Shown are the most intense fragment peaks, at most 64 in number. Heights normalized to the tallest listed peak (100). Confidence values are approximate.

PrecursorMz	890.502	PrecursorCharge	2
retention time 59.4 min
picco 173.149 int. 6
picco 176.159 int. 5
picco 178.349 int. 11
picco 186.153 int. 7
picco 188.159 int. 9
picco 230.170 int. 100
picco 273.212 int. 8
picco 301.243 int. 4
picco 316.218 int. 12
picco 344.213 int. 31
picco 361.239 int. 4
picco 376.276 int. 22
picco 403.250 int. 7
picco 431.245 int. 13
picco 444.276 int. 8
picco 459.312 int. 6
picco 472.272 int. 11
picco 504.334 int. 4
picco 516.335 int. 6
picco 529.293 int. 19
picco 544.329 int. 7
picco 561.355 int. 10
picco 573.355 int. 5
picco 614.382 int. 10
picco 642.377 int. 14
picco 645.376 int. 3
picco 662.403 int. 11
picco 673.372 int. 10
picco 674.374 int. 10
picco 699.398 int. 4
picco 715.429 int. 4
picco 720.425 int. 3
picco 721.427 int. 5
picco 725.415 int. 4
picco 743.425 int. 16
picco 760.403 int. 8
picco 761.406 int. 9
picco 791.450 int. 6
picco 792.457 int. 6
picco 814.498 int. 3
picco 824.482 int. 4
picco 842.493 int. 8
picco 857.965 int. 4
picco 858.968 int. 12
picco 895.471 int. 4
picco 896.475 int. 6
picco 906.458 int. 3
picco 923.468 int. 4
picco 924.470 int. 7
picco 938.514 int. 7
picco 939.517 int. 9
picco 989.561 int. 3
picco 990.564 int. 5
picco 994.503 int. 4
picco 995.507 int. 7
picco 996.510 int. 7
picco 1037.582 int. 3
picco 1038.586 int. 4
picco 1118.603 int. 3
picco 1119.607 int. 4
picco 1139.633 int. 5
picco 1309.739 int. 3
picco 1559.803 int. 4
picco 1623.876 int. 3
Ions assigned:
- 230.170: whole tag
- 316.218: a1
- 344.213: b1
- 376.276: y1
- 444.276: a2
- 472.272: b2
- 504.334: y2
- 529.293: b3
- 544.329: y3-17
- 561.355: y3
- 614.382: a4
- 642.377: b4
- 645.376: y4-17
- 662.403: y4
- 715.429: a5
- 725.415: b5-18
- 743.425: b5
- 791.450: y5
- 814.498: a6
- 824.482: b6-18
- 842.493: b6
- 938.514: y6
- 989.561: b7
- 1037.582: y7
- 1038.586: y7+i
- 1118.603: b8
- 1119.607: b8+i
Top hit: (+229.16)-NQGLTVFETGQK(+229.16) - near certain
PTMs: a TMT 6/10/11-plex tag on the N-terminus and a TMT 6/10/11-plex tag on K12 | Chemical formula: C73[13C]8H132N18[15N]2O24 | Calculated mass: 1778.9932 Da | Bonds covered: 11 of 11 | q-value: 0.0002
Probably co-isolated: (+229.16)-NSLESYAFNM(+15.99)K(+229.16) (2+, m/z 889.46): b2 431.245, b4 673.372, b5 760.403, b6 923.468, b7 994.503

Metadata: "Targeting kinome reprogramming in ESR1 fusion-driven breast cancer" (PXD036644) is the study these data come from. The study's record names Homo sapiens and Mus musculus. Recorded for this sample: material: patient-derived xenograft tumor; clinical group: ER-positive breast cancer; fraction: 05. The peptides result from digestion with trypsin. MS instrument: LTQ Orbitrap | fragmentation: HCD.